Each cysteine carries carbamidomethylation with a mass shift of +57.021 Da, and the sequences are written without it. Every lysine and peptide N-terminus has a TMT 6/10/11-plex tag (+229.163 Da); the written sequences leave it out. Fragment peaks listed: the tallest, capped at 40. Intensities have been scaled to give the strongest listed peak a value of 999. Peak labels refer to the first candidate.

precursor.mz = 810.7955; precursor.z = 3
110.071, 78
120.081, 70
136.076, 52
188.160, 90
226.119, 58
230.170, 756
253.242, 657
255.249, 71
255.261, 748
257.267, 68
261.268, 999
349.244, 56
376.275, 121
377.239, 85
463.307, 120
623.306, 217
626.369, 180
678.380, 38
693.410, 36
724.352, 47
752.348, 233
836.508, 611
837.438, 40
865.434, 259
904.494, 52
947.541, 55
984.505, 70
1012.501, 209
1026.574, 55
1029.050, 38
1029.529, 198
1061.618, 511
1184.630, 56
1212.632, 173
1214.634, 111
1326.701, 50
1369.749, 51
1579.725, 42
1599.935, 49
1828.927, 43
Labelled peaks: 376.275 is y1 +K; 463.307 is y2 +S; 626.369 is y3 +Y; 836.508 is y5 +PL; 1061.618 is y7 +PQ; 377.239 is b1 +F; 623.306 is b3 +MD; 752.348 is b4 +E; 865.434 is b5 +L; 1012.501 is b6 +F; 1369.749 is b7 +K; 947.541 is y6-NH3; 349.244 is a1; 724.352 is a4; 837.438 is a5; 984.505 is a6; 120.081 is F immonium; 136.076 is Y immonium; 230.170 is cleaved tag
Candidate peptides:
- FMDELFKPQPLYSK - 99%
Formula: C107[13C]12H183N20[15N]3O28S
Calculated mass: 2429.3637 Da
Intensity explained: 50%
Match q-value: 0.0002
Protein match: Protein OSCP1 (MGAL_10B016273, A0A8B6ETI3)
Precursor neutral mass: 2429.365 Da
Order not fixed by the main ion series: M2-D3, P8-Q9, P10-L11

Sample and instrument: Sample: Mytilus galloprovincialis. Sample conditions: run type: fraction series; material: gills; mixed conditions: control, solvent control (acetone) and TDCPP 10 µg/L at 7 and 28 days; extract: high pH reversed-phase peptide fraction; fraction: fraction 7. The peptides result from digestion with trypsin. Instrument | LTQ Orbitrap Elite.